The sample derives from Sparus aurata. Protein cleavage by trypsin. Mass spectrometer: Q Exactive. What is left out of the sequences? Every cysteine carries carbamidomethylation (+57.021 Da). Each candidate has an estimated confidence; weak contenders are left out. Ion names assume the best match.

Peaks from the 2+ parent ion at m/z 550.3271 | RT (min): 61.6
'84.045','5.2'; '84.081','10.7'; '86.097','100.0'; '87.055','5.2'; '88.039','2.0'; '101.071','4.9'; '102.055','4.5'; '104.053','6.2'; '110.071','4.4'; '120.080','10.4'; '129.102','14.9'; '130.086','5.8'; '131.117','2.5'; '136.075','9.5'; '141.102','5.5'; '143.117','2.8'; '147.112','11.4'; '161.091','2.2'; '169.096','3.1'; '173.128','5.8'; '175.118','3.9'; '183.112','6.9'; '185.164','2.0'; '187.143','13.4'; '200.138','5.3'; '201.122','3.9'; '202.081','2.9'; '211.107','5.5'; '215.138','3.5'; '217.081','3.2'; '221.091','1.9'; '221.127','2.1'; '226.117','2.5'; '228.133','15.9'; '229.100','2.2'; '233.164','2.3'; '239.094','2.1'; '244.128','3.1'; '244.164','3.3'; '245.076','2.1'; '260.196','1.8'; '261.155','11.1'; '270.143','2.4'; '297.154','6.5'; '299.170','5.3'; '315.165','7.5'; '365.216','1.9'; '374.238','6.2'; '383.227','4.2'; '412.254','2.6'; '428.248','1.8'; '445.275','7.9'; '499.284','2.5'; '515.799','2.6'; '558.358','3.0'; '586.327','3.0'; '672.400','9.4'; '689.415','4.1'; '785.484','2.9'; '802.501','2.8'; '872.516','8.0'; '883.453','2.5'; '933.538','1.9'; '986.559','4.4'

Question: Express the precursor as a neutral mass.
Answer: 1098.640 Da. Working: subtract the proton mass 1.00728 from the m/z, then multiply by 2.

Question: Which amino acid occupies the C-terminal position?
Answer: It is lysine (K).

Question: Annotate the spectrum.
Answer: 147.112 (y1) | 261.155 (y2) | 374.238 (y3) | 445.275 (y4) | 558.358 (y5) | 672.400 (y6) | 785.484 (y7) | 872.516 (y8) | 986.559 (y9) | 228.133 (b2) | 315.165 (b3) | 428.248 (b4) | 129.102 (y1-H2O) | 130.086 (y1-NH3) | 244.128 (y2-NH3) | 211.107 (b2-NH3) | 297.154 (b3-H2O) | 200.138 (a2) | 173.128 (int(SI-CO)) | 183.112 (int(SI-H2O)) | 201.122 (int(SI)) | 202.081 (int(NS)) | 299.170 (int(NIA)) | 412.254 (int(INIA)) | 84.081 (Imm-K-NH3) | 86.097 (Imm-L/I) | 87.055 (Imm-N)

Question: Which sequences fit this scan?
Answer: INSINIAINK (very strong)